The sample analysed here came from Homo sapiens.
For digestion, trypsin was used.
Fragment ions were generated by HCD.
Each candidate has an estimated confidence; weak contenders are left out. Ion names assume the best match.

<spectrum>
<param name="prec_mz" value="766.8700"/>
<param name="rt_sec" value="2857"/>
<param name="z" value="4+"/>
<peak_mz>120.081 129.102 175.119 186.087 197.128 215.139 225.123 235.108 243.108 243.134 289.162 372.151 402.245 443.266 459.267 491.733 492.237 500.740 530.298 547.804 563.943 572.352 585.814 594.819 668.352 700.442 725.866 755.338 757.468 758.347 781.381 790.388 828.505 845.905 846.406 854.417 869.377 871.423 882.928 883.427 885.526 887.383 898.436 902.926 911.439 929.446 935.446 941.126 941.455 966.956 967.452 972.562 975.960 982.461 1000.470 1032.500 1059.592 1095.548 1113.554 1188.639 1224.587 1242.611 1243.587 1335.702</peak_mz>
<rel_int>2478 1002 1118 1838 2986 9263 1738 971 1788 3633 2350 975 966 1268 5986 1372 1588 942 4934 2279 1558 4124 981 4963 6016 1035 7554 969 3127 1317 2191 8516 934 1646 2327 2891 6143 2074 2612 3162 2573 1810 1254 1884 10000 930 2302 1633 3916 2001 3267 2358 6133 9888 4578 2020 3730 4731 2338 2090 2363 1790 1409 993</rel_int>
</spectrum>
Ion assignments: 175.12 [y1 +R]; 289.16 [y3 +GG]; 402.25 [y4 +L]; 459.27 [y5 +G]; 572.35 [y6 +I]; 700.44 [y7 +K]; 757.47 [y8 +G]; 828.51 [y9 +A]; 885.53 [y10 +G]; 443.27 [y10++]; 972.56 [y11 +S]; 1059.59 [y12 +S]; 530.30 [y12++]; 1188.64 [y13 +E]; 594.82 [y13++]; 1335.70 [y14 +F]; 668.35 [y14++]; 725.87 [y15++ +D]; 790.39 [y16++ +E]; 854.42 [y17++ +Q]; 882.93 [y18++ +G]; 911.44 [y19++ +G]; 975.96 [y20++ +E]; 1032.50 [y21++ +L]; 243.13 [b2 +EI]; 887.38 [b7]; 1000.47 [b8 +L]; 500.74 [b8++]; 1113.55 [b9 +L]; 585.81 [y13-H2O++]; 781.38 [y16-H2O++]; 845.91 [y17-NH3++]; 902.93 [y19-NH3++]; 966.96 [y20-H2O++]; 967.45 [y20-NH3++]; 225.12 [b2-H2O]; 755.34 [b6-H2O]; 869.38 [b7-H2O]; 982.46 [b8-H2O]; 491.73 [b8-H2O++]; 1095.55 [b9-H2O]; 1224.59 [b10-H2O]; 215.14 [a2]; 186.09 [int. GQ]; 243.11 [int. GGQ]; 372.15 [int. EGGQ]; 120.08 [immonium F]; 492.24 [b8-H2O++ M+1]; 846.41 [y17-NH3++ M+1]; 883.43 [y18++ M+1]
Possible sequences:
  EIETYHNLLEGGQEDFESSGAGKIGLGGR picked at isotope +1	0.90
Elemental formula: C131H203N37O48
Monoisotopic mass: 3062.4581 Da
Intensity explained: 87%
Bond coverage: 22 of 28
Taxon: Homo sapiens
Order not shown by the fragments: E1-I2, E3-N7